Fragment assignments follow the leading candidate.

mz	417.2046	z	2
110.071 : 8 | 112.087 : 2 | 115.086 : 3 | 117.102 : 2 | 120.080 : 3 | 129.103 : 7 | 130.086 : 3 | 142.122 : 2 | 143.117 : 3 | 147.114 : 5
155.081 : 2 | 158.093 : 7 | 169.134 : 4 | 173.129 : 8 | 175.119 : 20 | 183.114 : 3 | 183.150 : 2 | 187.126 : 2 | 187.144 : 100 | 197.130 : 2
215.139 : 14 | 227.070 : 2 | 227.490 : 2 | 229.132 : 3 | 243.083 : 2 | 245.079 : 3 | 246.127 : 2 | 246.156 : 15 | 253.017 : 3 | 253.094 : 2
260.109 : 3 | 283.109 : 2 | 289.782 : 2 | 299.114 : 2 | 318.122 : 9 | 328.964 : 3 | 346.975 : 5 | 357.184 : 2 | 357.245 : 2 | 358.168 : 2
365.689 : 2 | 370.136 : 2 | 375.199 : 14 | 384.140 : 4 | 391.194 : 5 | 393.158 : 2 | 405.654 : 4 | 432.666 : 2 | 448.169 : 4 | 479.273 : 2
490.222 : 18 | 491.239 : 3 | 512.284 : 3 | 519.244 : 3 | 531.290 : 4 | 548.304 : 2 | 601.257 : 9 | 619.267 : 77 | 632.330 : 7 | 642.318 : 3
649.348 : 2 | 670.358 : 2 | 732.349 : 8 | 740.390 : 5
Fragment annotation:
175.12: y1 +R
246.16: y2 +A
375.20: y3 +E
490.22: y4 +D
619.27: y5 +E
732.35: y6 +L
215.14: b2 +TL
158.09: y1-NH3
229.13: y2-NH3
357.18: y3-H2O
358.17: y3-NH3
601.26: y5-H2O
197.13: b2-H2O
187.14: a2
245.08: int ED
112.09: immonium R-NH3
Peptide call: TLEDEAR
Posterior probability: 0.99
Molecular formula: C33H56N10O15
Precursor error: +2.4 ppm
Bond coverage: 6 of 6
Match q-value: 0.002
Protein match: Myosin-9 (MYH9, F1MQ37)
Protein's organism: Bos taurus
Precursor neutral mass: 832.395 Da

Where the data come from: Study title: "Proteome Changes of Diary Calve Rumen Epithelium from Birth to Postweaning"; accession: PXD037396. This sample is of Bos taurus origin. Conditions of this sample: strain: Holstein; material: rumen epithelium. Enzyme used for proteolysis: trypsin. Setup: Q Exactive HF, HCD.